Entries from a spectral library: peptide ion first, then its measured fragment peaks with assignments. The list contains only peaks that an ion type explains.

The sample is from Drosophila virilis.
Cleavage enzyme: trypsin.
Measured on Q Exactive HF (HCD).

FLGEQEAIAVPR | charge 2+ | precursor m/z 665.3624
120.081[65%] (F immonium)
175.119[8%] (y1)
233.165[81%] (a2)
261.160[14%] (b2)
272.173[36%] (y2)
318.182[7%] (b3)
371.244[10%] (y3)
442.277[39%] (y4)
555.367[26%] (y5)
626.400[40%] (y6)
755.440[43%] (y7)
883.503[38%] (y8)
1069.563[100%] (y10)
Confidence: secure

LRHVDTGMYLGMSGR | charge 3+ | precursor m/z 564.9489
136.076[58%] (Y immonium)
158.092[2%] (y1-NH3)
175.119[6%] (y1)
215.115[2%] (y2-NH3)
253.168[2%] (b2-NH3)
302.146[7%] (y3-NH3)
311.176[5%] (b5^2+)
319.170[9%] (y3)
381.208[10%] (b7-H2O^2+)
390.212[26%] (b7^2+)
407.252[3%] (b3)
450.213[11%] (y4)
455.734[9%] (b8^2+)
490.211[2%] (y5-NH3)
506.320[2%] (b4)
507.235[100%] (y5)
528.260[2%] (b9-H2O^2+)
537.263[8%] (b9^2+)
620.320[46%] (y6)
779.418[35%] (b7)
783.382[24%] (y7)
882.467[16%] (a8)
910.459[45%] (b8)
914.417[2%] (y8)
1045.529[14%] (a9)
1073.521[18%] (b9)
Confidence: secure